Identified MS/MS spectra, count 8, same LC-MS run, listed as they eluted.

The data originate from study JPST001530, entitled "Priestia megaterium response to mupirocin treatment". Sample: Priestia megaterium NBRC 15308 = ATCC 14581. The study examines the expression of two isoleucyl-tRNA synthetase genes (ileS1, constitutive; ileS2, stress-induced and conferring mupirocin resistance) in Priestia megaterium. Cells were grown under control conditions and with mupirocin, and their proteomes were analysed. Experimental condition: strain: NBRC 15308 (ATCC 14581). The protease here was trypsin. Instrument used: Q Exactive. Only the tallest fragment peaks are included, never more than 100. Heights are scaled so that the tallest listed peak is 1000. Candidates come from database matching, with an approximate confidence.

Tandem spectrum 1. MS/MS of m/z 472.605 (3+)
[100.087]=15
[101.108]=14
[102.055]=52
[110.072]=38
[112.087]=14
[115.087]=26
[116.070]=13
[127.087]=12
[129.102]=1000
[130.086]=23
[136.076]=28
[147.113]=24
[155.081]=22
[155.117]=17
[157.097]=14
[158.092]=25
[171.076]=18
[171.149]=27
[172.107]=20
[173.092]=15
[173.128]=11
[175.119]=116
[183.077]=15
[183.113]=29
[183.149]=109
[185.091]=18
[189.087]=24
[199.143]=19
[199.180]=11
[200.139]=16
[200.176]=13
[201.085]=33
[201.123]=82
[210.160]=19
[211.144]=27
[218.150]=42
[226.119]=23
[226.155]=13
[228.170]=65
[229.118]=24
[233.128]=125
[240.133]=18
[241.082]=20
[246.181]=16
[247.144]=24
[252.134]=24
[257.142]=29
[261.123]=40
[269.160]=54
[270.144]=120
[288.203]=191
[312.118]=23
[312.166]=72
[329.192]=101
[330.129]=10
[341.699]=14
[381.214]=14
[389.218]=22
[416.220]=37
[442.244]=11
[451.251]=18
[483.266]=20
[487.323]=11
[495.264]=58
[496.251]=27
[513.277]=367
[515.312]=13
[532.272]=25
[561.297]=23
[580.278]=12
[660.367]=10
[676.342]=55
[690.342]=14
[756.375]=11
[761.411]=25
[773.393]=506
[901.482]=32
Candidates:
  KVSTVKPYPSPGR | 0.99
Fragment assignments: y1 = 175.119 | y3 = 329.192 | y4 = 416.220 | y5 = 513.277 | y5^2 = 257.142 | y6 = 676.342 | y7 = 773.393 | y8 = 901.482 | y8^2 = 451.251 | b2 = 228.170 | b5 = 515.312 | y1-NH3 = 158.092 | y3-NH3 = 312.166 | y5-H2O = 495.264 | y5-NH3 = 496.251 | y8-H2O^2 = 442.244 | b2-H2O = 210.160 | b2-NH3 = 211.144 | a1 = 101.108 | a2 = 200.176 | a5 = 487.323 | int(KPY) = 389.218 | immonium R-NH3 = 112.087 | immonium Y = 136.076

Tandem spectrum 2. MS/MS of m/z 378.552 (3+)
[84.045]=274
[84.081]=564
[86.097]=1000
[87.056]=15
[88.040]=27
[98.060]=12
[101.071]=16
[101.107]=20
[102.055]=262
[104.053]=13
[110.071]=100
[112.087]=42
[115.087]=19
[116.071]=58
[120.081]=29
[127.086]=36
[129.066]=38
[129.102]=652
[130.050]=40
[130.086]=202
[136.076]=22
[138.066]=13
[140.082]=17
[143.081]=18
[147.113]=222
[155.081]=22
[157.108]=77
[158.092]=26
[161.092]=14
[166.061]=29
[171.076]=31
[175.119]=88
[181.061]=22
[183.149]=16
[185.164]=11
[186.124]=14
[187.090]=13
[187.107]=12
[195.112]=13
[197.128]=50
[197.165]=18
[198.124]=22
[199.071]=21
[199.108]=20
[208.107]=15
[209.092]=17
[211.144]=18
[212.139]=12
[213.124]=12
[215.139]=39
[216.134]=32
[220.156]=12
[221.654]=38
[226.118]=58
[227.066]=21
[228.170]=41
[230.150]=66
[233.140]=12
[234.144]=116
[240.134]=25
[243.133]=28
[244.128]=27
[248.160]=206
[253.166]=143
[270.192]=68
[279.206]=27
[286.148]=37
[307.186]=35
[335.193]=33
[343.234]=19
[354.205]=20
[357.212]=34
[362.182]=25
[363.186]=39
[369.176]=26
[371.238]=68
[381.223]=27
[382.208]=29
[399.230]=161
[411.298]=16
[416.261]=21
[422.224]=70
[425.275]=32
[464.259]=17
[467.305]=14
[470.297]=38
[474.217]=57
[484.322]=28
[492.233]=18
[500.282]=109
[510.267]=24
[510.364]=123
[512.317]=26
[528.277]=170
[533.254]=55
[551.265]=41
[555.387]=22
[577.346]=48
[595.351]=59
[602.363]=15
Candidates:
  VKEILESTSK | 0.99
Fragment assignments: y1 = 147.113 | y2 = 234.144 | y3 = 335.193 | y4 = 422.224 | y5 = 551.265 | b2 = 228.170 | b3 = 357.212 | b4 = 470.297 | y1-H2O = 129.102 | y1-NH3 = 130.086 | y2-H2O = 216.134 | y5-H2O = 533.254 | b2-NH3 = 211.144 | immonium E-H2O = 84.045 | immonium K-NH3 = 84.081 | immonium L/I = 86.097 | immonium K = 101.107 | immonium E = 102.055

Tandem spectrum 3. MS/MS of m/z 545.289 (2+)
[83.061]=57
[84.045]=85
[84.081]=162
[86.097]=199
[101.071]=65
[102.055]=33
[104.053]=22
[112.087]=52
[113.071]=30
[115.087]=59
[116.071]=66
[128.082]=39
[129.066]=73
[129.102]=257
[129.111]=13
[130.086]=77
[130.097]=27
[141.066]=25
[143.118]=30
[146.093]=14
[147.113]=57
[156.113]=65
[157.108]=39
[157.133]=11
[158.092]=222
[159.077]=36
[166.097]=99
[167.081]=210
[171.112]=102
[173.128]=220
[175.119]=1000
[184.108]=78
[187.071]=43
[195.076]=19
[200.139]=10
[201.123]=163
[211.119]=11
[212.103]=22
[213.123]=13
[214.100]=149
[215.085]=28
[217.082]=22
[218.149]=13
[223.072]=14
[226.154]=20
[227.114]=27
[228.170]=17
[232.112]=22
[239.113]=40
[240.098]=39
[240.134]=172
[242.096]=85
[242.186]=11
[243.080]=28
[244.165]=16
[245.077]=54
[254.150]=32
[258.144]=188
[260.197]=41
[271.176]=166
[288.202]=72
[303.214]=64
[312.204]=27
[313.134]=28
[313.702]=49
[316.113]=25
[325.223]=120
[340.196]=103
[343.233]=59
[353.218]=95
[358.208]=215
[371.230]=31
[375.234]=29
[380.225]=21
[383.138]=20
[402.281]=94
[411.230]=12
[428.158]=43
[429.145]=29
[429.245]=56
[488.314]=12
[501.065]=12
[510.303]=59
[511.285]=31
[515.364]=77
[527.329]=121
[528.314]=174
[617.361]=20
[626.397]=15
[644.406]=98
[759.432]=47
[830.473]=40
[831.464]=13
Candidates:
  QMADEIVKR | 0.99
Fragment assignments: y1 = 175.119 | y2 = 303.214 | y3 = 402.281 | y4 = 515.364 | y5 = 644.406 | y6 = 759.432 | y6^2 = 380.225 | y7 = 830.473 | y1-H2O = 157.108 | y1-NH3 = 158.092 | y5-H2O = 626.397 | y5-H2O^2 = 313.702 | b2-H2O = 242.096 | b2-NH3 = 243.080 | b3-H2O = 313.134 | b4-H2O = 428.158 | b4-NH3 = 429.145 | a1 = 101.071 | a2 = 232.112 | int(ADE) = 316.113 | immonium E-H2O = 84.045 | immonium K-NH3 = 84.081 | immonium L/I = 86.097 | immonium E = 102.055 | immonium M = 104.053 | immonium R-NH3 = 112.087

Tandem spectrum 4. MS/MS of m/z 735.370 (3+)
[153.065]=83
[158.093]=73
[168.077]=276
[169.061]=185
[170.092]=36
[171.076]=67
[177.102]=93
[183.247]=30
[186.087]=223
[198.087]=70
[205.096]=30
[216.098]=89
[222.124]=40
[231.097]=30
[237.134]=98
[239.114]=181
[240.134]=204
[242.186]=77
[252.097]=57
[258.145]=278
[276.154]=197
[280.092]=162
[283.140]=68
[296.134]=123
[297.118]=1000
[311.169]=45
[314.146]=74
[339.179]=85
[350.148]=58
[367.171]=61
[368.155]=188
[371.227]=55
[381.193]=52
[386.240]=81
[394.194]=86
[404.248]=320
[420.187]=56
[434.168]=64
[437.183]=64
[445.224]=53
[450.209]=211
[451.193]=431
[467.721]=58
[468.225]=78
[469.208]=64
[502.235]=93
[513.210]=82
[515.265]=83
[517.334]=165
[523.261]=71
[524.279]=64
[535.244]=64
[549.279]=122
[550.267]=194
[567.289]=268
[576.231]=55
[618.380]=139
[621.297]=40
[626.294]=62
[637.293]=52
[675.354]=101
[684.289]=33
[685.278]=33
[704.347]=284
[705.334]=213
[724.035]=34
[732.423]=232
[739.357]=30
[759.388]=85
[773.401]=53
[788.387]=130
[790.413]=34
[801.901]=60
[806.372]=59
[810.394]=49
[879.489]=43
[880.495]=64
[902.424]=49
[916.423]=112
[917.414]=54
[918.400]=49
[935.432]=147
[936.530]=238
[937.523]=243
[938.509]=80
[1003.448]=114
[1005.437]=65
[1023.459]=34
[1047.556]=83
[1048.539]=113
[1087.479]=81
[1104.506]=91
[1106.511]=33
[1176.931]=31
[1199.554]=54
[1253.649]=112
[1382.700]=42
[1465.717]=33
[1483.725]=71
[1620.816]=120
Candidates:
  QGQATVHTESTQGFNTLKEK | 0.99
Fragment assignments: y2 = 276.154 | y3 = 404.248 | y4 = 517.334 | y5 = 618.380 | y6 = 732.423 | y7 = 879.489 | y14^2 = 810.394 | b2 = 186.087 | b3 = 314.146 | y2-H2O = 258.145 | y3-H2O = 386.240 | y9-NH3 = 1047.556 | y9-NH3^2 = 524.279 | y13-NH3 = 1465.717 | b2-H2O = 168.077 | b2-NH3 = 169.061 | b3-H2O = 296.134 | b3-NH3 = 297.118 | b4-H2O = 367.171 | b4-NH3 = 368.155 | b5-NH3 = 469.208 | b6-H2O = 567.289 | b7-H2O = 704.347 | b7-NH3 = 705.334 | b8-NH3 = 806.372 | b9-H2O^2 = 467.721 | a2 = 158.093 | int(GF-CO) = 177.102 | int(NT-H2O) = 198.087 | int(GF) = 205.096 | int(NT) = 216.098 | int(TE) = 231.097 | int(VH) = 237.134 | int(HT) = 239.114 | int(LK) = 242.186 | int(LKE) = 371.227 | int(GFNT) = 420.187

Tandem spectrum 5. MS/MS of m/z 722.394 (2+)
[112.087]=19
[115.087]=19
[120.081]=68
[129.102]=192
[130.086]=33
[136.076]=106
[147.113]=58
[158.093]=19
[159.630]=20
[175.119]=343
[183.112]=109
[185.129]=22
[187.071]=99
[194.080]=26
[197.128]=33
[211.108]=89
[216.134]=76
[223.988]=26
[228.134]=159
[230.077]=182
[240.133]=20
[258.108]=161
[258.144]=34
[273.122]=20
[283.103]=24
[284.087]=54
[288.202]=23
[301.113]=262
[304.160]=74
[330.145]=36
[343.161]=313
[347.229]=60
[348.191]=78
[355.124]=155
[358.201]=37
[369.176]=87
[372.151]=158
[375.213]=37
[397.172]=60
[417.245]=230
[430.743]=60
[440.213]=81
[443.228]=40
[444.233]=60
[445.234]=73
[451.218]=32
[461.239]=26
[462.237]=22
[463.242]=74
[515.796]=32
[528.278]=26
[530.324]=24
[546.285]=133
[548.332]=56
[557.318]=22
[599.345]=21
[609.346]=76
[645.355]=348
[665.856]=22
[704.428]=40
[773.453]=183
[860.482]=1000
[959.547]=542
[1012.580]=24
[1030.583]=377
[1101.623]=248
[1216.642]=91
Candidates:
  LNDAAVSKVEIER | 0.99
Fragment assignments: y1 = 175.119 | y2 = 304.160 | y3 = 417.245 | y4 = 546.285 | y5 = 645.355 | y6 = 773.453 | y7 = 860.482 | y7^2 = 430.743 | y8 = 959.547 | y9 = 1030.583 | y9^2 = 515.796 | y10 = 1101.623 | y11 = 1216.642 | y12^2 = 665.856 | b2 = 228.134 | b3 = 343.161 | y1-NH3 = 158.093 | y4-H2O = 528.278 | y9-H2O = 1012.580 | b2-NH3 = 211.108 | b4-NH3 = 397.172 | int(DA) = 187.071 | int(SK) = 216.134 | int(ND) = 230.077 | int(AVS-H2O) = 240.133 | int(DAA) = 258.108 | int(AVS) = 258.144 | int(NDA) = 301.113 | int(NDAA) = 372.151 | immonium R-NH3 = 112.087

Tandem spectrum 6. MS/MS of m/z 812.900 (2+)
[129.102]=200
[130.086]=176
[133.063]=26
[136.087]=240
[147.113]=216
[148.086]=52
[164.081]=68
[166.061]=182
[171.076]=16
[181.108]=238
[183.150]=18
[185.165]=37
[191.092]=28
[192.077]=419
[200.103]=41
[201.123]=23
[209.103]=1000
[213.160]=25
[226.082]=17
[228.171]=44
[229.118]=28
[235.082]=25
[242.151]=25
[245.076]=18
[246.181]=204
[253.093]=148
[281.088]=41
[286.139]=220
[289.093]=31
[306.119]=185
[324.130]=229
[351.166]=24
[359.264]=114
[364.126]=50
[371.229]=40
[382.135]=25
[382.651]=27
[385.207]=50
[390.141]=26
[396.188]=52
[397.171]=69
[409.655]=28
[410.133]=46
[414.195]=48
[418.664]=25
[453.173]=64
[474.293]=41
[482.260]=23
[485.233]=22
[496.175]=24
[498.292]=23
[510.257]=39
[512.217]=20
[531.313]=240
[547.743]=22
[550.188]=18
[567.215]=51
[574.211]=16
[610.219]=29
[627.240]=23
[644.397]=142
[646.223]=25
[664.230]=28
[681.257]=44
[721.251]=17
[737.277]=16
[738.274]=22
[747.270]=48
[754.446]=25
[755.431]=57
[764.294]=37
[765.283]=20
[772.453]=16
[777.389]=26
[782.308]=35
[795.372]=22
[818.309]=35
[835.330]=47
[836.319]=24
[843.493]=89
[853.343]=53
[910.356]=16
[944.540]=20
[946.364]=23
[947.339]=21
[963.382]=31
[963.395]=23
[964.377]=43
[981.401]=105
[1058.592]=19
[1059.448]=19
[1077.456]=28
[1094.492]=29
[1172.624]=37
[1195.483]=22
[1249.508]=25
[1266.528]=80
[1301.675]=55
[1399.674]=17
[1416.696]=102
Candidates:
  AHDENNTAQLGDIVK | 0.99
Fragment assignments: y1 = 147.113 | y2 = 246.181 | y3 = 359.264 | y4 = 474.293 | y5 = 531.313 | y6 = 644.397 | y7 = 772.453 | y8 = 843.493 | y9 = 944.540 | y10 = 1058.592 | y11 = 1172.624 | y12 = 1301.675 | y13 = 1416.696 | b2 = 209.103 | b3 = 324.130 | b4 = 453.173 | b5 = 567.215 | b6 = 681.257 | b7 = 782.308 | b8 = 853.343 | b9 = 981.401 | b10 = 1094.492 | b10^2 = 547.743 | b12 = 1266.528 | y1-H2O = 129.102 | y1-NH3 = 130.086 | y2-H2O = 228.171 | y7-H2O = 754.446 | y7-NH3 = 755.431 | y13-NH3 = 1399.674 | b2-H2O = 191.092 | b3-H2O = 306.119 | b5-NH3 = 550.188 | b6-NH3 = 664.230 | b7-H2O = 764.294 | b7-NH3 = 765.283 | b7-H2O^2 = 382.651 | b8-H2O = 835.330 | b8-NH3 = 836.319 | b8-NH3^2 = 418.664 | b9-H2O = 963.395 | b9-NH3 = 964.377 | b10-NH3 = 1077.456 | b12-NH3 = 1249.508 | a2 = 181.108 | int(IV-CO) = 185.165 | int(AQ) = 200.103 | int(DI-CO) = 201.123 | int(IV) = 213.160 | int(DI) = 229.118 | int(QL) = 242.151 | int(DE) = 245.076 | int(HD) = 253.093 | int(LGD) = 286.139 | int(HDE-H2O) = 364.126 | int(HDE) = 382.135 | int(GDIV) = 385.207 | int(QLGD) = 414.195 | int(HDEN) = 496.175

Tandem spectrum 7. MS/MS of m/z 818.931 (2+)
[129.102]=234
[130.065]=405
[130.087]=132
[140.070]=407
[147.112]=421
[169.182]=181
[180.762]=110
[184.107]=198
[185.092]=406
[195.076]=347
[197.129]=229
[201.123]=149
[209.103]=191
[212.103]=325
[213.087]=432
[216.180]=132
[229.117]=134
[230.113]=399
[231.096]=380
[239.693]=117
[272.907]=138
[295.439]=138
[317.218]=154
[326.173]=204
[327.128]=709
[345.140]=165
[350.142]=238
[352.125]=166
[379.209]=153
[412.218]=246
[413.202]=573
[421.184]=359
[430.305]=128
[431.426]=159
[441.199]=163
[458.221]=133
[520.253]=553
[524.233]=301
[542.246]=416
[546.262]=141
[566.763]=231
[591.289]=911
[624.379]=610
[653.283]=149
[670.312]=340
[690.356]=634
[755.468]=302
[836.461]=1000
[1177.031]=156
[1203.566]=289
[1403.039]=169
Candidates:
  QTDITEIPDHAVAVK | 0.99
Fragment assignments: y1 = 147.112 | y3 = 317.218 | y6 = 624.379 | y8 = 836.461 | b2 = 230.113 | b3 = 345.140 | b4 = 458.221 | y1-H2O = 129.102 | y1-NH3 = 130.087 | b2-H2O = 212.103 | b2-NH3 = 213.087 | b3-H2O = 327.128 | b4-NH3 = 441.199 | b5-NH3 = 542.246 | b6-H2O = 670.312 | b10-H2O^2 = 566.763 | b11-H2O = 1203.566 | int(IPD) = 326.173 | int(PDH) = 350.142 | int(HAVA) = 379.209 | int(PDHA) = 421.184 | int(PDHAV) = 520.253 | int(PDHAVA) = 591.289

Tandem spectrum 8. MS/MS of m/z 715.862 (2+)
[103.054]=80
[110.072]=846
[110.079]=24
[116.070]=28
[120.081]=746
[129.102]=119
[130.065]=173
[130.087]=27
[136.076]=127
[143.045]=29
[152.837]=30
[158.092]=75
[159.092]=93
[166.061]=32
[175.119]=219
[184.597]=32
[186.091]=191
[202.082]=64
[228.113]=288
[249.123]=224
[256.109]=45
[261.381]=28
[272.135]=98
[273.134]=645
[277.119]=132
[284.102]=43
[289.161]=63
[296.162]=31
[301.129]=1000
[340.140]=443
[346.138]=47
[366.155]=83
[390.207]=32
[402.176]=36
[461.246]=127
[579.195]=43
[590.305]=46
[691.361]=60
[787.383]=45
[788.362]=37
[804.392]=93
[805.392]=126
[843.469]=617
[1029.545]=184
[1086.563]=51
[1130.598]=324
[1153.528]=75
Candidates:
  HYTWPTASAALGR | 0.90
Fragment assignments: y1 = 175.119 | y9 = 843.469 | y10 = 1029.545 | y11 = 1130.598 | b2 = 301.129 | b3 = 402.176 | y1-NH3 = 158.092 | a2 = 273.134 | immonium H = 110.072 | immonium Y = 136.076 | immonium W = 159.092